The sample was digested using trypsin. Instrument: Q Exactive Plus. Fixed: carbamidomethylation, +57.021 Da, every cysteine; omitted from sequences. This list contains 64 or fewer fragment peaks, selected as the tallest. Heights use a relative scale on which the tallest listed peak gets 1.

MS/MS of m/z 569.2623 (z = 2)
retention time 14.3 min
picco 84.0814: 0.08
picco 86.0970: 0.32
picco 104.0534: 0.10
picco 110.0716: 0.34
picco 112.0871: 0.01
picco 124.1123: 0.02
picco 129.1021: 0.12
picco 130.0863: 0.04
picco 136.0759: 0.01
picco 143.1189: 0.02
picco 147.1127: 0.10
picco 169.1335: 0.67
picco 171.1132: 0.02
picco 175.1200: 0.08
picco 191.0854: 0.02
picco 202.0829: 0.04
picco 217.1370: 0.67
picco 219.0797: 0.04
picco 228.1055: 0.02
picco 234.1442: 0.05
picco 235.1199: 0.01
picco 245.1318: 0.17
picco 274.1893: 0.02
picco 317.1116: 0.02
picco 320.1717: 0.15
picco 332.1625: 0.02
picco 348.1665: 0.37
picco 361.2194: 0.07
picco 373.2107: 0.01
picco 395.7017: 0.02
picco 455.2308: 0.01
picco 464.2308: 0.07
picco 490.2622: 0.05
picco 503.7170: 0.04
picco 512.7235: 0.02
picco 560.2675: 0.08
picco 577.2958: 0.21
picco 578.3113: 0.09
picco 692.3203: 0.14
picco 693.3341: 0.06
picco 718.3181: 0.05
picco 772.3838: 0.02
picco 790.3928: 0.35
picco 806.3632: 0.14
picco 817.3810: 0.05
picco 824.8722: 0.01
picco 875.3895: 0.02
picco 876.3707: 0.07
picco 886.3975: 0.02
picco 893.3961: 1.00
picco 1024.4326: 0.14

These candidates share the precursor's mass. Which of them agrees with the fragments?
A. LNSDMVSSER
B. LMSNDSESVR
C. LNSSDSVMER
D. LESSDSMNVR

Select B (LMSNDSESVR). Matched b and y fragment ions: 4 for A, 12 for B, 3 for C and 4 for D.

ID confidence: confident
What each peak is: [(175.1200, "y1"), (274.1893, "y2"), (361.2194, "y3"), (490.2622, "y4"), (577.2958, "y5"), (692.3203, "y6"), (806.3632, "y7"), (893.3961, "y8"), (1024.4326, "y9"), (512.7235, "y9^2+"), (245.1318, "b2"), (332.1625, "b3"), (875.3895, "y8-H2O"), (876.3707, "y8-NH3"), (503.7170, "y9-H2O^2+"), (217.1370, "a2"), (191.0854, "internal-MS-CO"), (202.0829, "internal-SN"), (219.0797, "internal-MS"), (317.1116, "internal-SND"), (86.0970, "immonium L/I"), (104.0534, "immonium M"), (112.0871, "immonium R-NH3")]